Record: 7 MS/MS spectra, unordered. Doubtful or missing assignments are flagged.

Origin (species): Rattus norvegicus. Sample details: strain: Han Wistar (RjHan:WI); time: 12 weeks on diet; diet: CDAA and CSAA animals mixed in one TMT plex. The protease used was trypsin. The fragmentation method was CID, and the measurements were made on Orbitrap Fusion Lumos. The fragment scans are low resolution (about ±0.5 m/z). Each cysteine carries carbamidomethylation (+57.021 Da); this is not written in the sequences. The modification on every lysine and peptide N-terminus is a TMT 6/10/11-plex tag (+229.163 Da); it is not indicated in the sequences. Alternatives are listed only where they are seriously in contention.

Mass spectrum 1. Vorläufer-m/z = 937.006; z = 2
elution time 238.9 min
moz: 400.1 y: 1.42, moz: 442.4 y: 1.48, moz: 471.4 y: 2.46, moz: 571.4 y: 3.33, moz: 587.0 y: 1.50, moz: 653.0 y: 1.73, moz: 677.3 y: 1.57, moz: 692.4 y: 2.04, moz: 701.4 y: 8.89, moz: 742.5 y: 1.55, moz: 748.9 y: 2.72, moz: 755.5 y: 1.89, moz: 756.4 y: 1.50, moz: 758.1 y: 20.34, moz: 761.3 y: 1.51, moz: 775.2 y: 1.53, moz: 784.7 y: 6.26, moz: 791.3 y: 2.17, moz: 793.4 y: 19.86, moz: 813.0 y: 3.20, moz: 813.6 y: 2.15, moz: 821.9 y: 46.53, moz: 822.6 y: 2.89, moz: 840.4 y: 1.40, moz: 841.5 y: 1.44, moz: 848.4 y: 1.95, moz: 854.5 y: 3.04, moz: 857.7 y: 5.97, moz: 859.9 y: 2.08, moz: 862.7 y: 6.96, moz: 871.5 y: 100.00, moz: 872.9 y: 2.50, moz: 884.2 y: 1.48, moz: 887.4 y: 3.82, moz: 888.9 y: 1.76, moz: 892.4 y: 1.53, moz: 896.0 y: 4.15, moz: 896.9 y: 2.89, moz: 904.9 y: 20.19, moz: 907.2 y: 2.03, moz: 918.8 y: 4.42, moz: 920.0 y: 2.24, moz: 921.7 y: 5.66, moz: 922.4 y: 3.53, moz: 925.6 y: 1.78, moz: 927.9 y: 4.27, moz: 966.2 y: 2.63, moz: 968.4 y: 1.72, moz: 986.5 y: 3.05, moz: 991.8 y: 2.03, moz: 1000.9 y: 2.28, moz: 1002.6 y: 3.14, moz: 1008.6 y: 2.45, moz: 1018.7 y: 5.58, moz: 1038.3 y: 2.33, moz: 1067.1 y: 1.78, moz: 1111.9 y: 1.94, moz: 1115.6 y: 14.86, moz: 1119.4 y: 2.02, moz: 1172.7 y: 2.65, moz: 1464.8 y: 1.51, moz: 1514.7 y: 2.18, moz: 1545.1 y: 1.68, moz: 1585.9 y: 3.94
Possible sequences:
* VIESTQDLGNDLAGVL, 0.99
Modified residues: only the fixed ones
Bonds covered: 7 of 15
Order not shown by the fragments: V1-E3, S4-Q6, N10-L12, G14-L16
Annotation:
- b3, 571.4
- y7, 701.4
- y9-NH3, 854.5
- y9, 871.5
- b6, 887.4
- parent-H2O++, 927.9
- y10, 986.5
- b7, 1002.6
- b8, 1115.6
- b9, 1172.7
- b12, 1514.7
- b13, 1585.9

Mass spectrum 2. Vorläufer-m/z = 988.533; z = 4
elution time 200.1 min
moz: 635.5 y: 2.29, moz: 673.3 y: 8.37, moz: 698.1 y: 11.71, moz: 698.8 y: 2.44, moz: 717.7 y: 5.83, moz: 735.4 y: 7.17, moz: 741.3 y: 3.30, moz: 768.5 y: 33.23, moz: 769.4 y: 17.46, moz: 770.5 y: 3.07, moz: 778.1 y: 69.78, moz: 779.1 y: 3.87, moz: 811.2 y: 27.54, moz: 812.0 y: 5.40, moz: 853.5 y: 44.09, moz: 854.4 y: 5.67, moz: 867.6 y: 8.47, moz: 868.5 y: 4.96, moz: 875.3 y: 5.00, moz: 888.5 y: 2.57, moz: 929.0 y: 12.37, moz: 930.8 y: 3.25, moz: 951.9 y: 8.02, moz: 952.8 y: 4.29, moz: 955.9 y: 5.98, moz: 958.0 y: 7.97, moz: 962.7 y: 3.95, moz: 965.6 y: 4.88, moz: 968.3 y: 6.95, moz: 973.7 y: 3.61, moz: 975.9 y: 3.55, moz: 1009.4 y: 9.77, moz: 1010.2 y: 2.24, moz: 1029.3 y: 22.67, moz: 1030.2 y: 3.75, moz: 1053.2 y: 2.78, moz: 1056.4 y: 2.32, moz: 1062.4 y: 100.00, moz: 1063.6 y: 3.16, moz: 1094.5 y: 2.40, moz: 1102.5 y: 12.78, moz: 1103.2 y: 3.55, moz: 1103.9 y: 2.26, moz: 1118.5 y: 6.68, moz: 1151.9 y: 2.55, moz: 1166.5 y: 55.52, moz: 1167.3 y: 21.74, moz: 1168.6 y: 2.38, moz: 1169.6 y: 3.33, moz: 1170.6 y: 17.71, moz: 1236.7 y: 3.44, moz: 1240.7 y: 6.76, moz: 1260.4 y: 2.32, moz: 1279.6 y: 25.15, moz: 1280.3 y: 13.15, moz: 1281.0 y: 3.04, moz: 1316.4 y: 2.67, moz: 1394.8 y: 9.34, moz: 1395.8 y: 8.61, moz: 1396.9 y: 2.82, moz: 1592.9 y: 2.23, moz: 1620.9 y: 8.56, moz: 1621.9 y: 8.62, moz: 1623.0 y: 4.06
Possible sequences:
* EILHAIGKIPEDEIWQPEPESVDVPARPITN, 0.99
Modified residues: only the fixed ones
Bonds covered: 8 of 30
Order not shown by the fragments: E1-K8, I9-I14, P17-E18, P19-E20, S21-D23, P25-N31
Annotation:
- y13++, 698.1
- y7, 768.5
- y7 13C, 769.4
- b16+++, 778.1
- y15++, 811.2
- b18+++, 853.5
- y8, 867.6
- y8 13C, 868.5
- b20+++, 929.0
- y9-NH3, 965.6
- b14++, 1009.4
- b23+++, 1029.3
- b15++, 1102.5
- b16++, 1166.5
- y11, 1168.6
- b18++, 1279.6
- y23++, 1316.4
- y13, 1394.8
- y13 13C, 1395.8
- y15, 1620.9
- y15 13C, 1621.9

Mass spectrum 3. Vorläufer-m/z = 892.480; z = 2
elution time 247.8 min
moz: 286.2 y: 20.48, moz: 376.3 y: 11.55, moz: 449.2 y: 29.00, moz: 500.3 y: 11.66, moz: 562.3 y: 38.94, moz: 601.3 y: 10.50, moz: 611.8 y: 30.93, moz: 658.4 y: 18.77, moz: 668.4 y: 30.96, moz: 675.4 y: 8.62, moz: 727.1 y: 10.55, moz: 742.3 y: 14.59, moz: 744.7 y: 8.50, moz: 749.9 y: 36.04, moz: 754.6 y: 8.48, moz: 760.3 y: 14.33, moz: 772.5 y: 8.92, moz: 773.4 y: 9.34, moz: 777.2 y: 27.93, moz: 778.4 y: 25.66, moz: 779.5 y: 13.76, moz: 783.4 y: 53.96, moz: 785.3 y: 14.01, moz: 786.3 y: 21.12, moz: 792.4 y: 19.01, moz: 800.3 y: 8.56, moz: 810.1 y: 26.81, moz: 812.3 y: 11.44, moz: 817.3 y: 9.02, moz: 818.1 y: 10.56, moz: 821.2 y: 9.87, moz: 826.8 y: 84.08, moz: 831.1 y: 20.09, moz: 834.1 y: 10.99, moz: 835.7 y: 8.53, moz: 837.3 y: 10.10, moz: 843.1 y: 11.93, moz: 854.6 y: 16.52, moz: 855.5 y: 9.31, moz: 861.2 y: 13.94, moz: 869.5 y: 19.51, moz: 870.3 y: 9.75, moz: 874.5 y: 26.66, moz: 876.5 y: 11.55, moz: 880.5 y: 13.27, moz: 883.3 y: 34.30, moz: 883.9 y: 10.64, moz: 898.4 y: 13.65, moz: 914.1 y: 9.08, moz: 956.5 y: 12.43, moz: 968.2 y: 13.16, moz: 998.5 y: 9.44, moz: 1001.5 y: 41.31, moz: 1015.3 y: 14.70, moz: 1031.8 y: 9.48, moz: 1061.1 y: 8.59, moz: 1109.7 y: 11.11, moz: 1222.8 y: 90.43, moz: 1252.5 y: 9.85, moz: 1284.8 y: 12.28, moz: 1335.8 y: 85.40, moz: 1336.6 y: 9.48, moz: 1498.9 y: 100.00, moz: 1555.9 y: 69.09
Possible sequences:
* VGNPWDPNILYGPL, 0.99
Modified residues: only the fixed ones
Bonds covered: 8 of 13
Order not shown by the fragments: V1-N3, P4-W5, P7-N8, P13-L14
Annotation:
- y3, 286.2
- y4, 449.2
- b3, 500.3
- y5, 562.3
- y6, 675.4
- y7-NH3, 772.5
- b5, 783.4
- y8-NH3, 869.5
- b6-H2O, 880.5
- parent-H2O++, 883.3
- b6, 898.4
- y9, 1001.5
- b8, 1109.7
- b9, 1222.8
- y11, 1284.8
- b10, 1335.8
- b10 13C, 1336.6
- b11, 1498.9
- b12, 1555.9

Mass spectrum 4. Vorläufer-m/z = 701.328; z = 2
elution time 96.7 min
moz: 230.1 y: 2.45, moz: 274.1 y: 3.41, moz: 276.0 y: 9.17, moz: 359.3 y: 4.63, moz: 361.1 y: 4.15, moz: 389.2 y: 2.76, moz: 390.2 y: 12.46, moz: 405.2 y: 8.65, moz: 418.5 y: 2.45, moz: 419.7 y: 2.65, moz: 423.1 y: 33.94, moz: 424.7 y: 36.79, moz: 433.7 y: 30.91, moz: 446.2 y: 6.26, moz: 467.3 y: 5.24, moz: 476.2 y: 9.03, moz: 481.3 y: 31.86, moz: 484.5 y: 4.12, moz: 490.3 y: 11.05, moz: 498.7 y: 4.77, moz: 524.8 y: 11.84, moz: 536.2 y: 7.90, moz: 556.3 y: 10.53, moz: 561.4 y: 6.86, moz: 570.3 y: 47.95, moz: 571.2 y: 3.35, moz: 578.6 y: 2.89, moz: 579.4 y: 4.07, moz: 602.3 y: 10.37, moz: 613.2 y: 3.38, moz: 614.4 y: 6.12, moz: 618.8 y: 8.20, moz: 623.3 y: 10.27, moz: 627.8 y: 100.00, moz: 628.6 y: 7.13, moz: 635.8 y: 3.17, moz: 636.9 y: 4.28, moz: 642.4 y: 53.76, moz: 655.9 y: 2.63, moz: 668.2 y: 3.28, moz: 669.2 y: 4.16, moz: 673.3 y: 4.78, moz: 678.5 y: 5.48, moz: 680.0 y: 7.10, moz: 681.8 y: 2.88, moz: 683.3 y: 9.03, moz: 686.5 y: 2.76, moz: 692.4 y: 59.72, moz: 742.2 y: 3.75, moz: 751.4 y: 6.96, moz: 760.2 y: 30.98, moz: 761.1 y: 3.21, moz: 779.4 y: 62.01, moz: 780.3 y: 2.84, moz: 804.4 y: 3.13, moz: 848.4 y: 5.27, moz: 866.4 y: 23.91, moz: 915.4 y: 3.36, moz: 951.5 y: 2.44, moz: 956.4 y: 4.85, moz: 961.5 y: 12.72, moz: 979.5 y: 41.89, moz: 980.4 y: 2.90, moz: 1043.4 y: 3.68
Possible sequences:
* ESPVHSICDE, 0.99
Modified residues: only the fixed ones
Bonds covered: 8 of 9
Order not shown by the fragments: P3-V4
Annotation:
- b1, 359.3
- b5++, 390.2
- y3-H2O, 405.2
- y3, 423.1
- b6++, 433.7
- b2, 446.2
- b7++, 490.3
- y4, 536.2
- b8++, 570.3
- a4, 614.4
- b9-H2O++, 618.8
- y5, 623.3
- b9++, 627.8
- b4, 642.4
- parent-H2O++, 692.4
- y6-H2O, 742.2
- a5, 751.4
- y6, 760.2
- y6 13C, 761.1
- b5, 779.4
- b5 13C, 780.3
- b6-H2O, 848.4
- b6, 866.4
- a7, 951.5
- y8, 956.4
- b7-H2O, 961.5
- b7, 979.5
- b7 13C, 980.4
- y9, 1043.4

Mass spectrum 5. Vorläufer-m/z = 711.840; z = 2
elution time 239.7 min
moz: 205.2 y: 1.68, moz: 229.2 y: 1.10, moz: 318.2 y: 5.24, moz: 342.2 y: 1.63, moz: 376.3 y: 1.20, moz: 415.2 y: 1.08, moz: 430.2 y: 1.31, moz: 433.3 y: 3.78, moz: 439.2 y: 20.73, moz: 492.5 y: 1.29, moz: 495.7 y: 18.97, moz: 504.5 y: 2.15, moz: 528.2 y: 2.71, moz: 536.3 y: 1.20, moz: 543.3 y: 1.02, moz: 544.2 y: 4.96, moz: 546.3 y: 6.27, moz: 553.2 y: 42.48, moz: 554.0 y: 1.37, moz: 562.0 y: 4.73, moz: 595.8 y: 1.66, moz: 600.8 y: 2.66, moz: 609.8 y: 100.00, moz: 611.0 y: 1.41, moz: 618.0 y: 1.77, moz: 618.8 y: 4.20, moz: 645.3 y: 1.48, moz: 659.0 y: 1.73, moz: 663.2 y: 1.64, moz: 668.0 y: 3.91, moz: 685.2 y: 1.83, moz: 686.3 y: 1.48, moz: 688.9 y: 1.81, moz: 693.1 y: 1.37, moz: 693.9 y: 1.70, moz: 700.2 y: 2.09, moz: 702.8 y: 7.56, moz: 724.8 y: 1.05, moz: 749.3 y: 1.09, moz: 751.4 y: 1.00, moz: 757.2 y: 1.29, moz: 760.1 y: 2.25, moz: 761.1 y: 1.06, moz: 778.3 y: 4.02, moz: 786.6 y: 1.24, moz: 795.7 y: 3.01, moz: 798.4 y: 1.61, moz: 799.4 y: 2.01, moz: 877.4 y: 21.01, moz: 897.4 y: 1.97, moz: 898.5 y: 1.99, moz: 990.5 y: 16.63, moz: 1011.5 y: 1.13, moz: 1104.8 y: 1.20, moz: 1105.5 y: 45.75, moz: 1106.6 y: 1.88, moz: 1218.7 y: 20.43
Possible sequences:
* DCGTDVLDLW, 0.99
Modified residues: only the fixed ones
Bonds covered: 5 of 9
Order not shown by the fragments: D1-D5
Annotation:
- y2, 318.2
- y3, 433.3
- y4-H2O, 528.2
- b3-H2O, 544.2
- y4, 546.3
- parent-H2O++, 702.8
- b5, 778.3
- b6, 877.4
- b7, 990.5
- b8, 1105.5
- b8 13C, 1106.6
- b9, 1218.7

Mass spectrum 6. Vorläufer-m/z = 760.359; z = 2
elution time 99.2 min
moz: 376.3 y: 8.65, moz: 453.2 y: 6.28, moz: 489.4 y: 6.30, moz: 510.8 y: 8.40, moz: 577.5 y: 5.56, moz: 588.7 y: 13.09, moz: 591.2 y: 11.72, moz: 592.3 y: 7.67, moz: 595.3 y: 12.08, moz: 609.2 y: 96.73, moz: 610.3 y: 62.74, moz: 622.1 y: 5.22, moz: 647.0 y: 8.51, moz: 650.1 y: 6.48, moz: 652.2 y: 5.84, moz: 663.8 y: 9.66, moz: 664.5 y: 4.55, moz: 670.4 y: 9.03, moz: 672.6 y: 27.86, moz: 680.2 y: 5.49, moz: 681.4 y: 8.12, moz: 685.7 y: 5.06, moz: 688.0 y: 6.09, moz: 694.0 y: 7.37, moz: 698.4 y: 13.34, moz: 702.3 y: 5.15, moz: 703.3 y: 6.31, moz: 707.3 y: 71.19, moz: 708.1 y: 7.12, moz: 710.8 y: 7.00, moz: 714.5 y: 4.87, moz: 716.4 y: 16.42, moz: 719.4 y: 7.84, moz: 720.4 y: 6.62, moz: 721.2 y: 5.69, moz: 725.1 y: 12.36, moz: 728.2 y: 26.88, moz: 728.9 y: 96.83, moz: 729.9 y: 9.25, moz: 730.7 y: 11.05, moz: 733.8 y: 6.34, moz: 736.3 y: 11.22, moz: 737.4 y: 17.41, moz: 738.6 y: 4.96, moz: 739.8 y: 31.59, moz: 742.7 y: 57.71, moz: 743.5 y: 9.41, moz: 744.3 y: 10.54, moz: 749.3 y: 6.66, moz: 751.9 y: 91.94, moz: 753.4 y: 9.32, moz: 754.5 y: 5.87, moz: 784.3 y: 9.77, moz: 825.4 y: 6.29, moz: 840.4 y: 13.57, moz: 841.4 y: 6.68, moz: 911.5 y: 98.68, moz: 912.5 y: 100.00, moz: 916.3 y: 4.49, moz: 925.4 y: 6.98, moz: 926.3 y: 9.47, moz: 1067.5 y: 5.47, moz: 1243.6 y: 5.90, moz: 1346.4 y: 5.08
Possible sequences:
* TTYGTSAPSM(ox)TSA, 0.75
* another sequence or form, 0.25
Annotation:
- y6-H2O, 591.2
- b3, 595.3
- y6, 609.2
- b4, 652.2
- y7, 680.2
- y8-H2O, 749.3
- b5, 753.4
- b5 13C, 754.5
- b6, 840.4
- b6 13C, 841.4
- b7, 911.5
- y10, 925.4
- a9, 1067.5

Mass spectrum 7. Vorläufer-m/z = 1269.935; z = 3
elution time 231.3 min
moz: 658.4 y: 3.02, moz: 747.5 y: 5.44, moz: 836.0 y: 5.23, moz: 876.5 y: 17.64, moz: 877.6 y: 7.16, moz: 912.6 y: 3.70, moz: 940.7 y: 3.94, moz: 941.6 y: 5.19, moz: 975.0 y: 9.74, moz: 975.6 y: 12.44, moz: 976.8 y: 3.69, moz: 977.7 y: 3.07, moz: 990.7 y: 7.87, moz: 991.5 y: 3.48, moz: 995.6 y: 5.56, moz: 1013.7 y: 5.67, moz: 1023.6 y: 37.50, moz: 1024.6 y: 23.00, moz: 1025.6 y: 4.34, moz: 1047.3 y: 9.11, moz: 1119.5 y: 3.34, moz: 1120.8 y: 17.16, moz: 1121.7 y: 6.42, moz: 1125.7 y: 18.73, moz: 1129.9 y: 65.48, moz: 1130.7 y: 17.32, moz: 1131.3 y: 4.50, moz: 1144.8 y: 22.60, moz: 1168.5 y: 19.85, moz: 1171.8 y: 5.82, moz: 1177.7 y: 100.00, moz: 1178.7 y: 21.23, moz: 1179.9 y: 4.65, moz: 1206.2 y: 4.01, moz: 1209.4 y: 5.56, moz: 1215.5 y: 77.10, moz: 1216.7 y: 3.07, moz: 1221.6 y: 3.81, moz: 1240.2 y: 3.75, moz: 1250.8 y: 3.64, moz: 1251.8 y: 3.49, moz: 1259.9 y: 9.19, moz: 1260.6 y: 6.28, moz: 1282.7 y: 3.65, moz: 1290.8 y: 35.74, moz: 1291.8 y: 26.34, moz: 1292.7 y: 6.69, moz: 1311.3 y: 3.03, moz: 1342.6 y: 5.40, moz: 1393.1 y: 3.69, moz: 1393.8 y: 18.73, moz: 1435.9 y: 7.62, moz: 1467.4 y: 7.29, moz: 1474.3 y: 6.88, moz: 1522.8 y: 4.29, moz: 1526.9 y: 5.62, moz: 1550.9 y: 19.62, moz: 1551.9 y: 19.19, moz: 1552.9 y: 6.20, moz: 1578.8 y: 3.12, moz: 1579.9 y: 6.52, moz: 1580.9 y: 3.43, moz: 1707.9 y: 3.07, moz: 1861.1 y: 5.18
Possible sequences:
* LFQEEFPGIPYPPDAAVECHRGECQSEGVLF, 0.90
Modified residues: only the fixed ones
Bonds covered: 10 of 30
Order not shown by the fragments: L1-E4, P7-G8, P10-Y11, P12-D14, A15-V17, C19-R21, G22-F31
Annotation:
- b4, 747.5
- b5, 876.5
- b5 13C, 877.6
- y17++, 975.0
- a6, 995.6
- b6, 1023.6
- b6 13C, 1024.6
- b7 or y20-H2O++, 1120.8
- y10, 1125.7
- y20++, 1129.9
- b8, 1177.7
- b8 13C, 1178.7
- y22++, 1259.9
- b9, 1290.8
- b9 13C, 1291.8
- b11, 1550.9
- b11 13C, 1551.9
- y13, 1578.8
- y14, 1707.9